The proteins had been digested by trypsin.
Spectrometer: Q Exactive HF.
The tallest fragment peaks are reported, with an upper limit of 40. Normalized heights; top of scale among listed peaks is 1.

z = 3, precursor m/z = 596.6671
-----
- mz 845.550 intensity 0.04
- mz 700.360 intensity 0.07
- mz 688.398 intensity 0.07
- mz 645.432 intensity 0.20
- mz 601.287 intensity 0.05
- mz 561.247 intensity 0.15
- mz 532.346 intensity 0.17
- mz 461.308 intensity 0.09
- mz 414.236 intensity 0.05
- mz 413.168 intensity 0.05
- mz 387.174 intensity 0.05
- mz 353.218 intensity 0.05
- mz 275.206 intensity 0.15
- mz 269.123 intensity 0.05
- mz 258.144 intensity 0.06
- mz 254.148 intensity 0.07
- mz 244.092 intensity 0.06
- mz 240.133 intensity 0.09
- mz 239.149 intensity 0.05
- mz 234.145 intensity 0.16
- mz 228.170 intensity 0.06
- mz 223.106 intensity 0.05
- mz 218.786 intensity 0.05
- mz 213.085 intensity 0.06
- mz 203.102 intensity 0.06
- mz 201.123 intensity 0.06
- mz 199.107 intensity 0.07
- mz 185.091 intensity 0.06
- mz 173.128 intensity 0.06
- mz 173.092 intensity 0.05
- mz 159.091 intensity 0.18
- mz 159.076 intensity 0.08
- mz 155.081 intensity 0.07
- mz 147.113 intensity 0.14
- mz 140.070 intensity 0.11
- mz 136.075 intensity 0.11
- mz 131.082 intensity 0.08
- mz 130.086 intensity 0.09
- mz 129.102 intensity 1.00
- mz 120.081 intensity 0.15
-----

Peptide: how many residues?
Length: 17 residues.

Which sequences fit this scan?
ASDQKAVDQSILASVKK
Posterior probability: 99%
Runners-up: nothing close

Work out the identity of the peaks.
129.102 y1-H2O, 645.432 y6, 532.346 y5, 275.206 y2, 147.113 y1, 461.308 y4, 240.133 int. ASV-H2O, 130.086 y1-NH3, 131.082 a2, 159.076 b2, 700.360 b7, 258.144 int. ASV, 601.287 b6, 414.236 int. KAVD, 845.550 y8

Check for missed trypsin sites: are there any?
The number of missed sites is 2: after K5 and K16.

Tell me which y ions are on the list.
y1, y2, y4, y5, y6 and y8.

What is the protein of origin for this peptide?
60S ribosomal protein eL6 (An08g03430, A0A254TNR8, Aspergillus niger), residues 161 to 177; number of other genes with the same peptide: 4.

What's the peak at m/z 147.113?
The signal at m/z 147.113 corresponds to y1, namely the last residue (K), charge 1+.